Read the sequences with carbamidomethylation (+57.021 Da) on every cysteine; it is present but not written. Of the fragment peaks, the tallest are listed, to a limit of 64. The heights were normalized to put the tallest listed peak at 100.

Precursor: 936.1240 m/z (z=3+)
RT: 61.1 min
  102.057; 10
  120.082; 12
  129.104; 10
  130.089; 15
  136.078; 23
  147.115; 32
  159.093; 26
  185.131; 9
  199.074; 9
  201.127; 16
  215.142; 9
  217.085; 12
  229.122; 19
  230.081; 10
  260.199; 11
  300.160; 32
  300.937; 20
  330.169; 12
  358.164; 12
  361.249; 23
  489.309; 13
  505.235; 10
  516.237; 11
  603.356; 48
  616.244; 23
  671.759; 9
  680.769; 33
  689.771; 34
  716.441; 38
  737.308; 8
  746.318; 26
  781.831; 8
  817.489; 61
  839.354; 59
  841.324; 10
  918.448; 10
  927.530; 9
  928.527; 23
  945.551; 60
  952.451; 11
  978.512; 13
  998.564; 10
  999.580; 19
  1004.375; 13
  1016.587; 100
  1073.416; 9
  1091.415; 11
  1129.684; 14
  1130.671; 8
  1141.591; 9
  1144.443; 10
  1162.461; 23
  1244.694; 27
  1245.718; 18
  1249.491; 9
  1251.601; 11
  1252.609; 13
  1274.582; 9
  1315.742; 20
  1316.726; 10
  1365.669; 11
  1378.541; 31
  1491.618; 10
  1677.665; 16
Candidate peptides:
1. WEEHGSDYSASELADIAQTINQTIK [0.99]
Modified residues: none
Molecular formula: C121H184N32O45
Calculated monoisotopic mass: 2805.3093 Da
Cleavages seen: 18 of 24
Protein match: HIT family protein (hinT, A0A1D2KB85)
Protein's organism: Brochothrix thermosphacta
Annotated peaks:
102.057: imm. E
129.104: y1-H2O
130.089: y1-NH3
136.078: imm. Y
147.115: y1
159.093: imm. W
185.131: int LA
199.074: int SE-H2O
201.127: int DI-CO
215.142: int TI
217.085: int SE
229.122: int DI
260.199: y2
300.160: int LAD
330.169: int SEL
361.249: y3
489.309: y4
603.356: y5
616.244: b11-H2O^2
680.769: b12-H2O^2
689.771: b12^2
716.441: y6
737.308: b13-H2O^2
746.318: b13^2
781.831: b14^2
817.489: y7
839.354: b15^2
841.324: b7
927.530: y8-H2O
928.527: y8-NH3
945.551: y8
998.564: y9-H2O
1004.375: b8
1016.587: y9
1073.416: b9-H2O
1091.415: b9
1129.684: y10
1144.443: b10-H2O
1162.461: b10
1244.694: y11
1249.491: b11
1315.742: y12
1378.541: b12
1491.618: b13
1677.665: b15

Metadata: Recorded for this sample: material: bacterial cells; medium: meat simulation medium; time: exponential growth phase. Protease: trypsin. Which instrument and fragmentation? Q Exactive HF-X and HCD.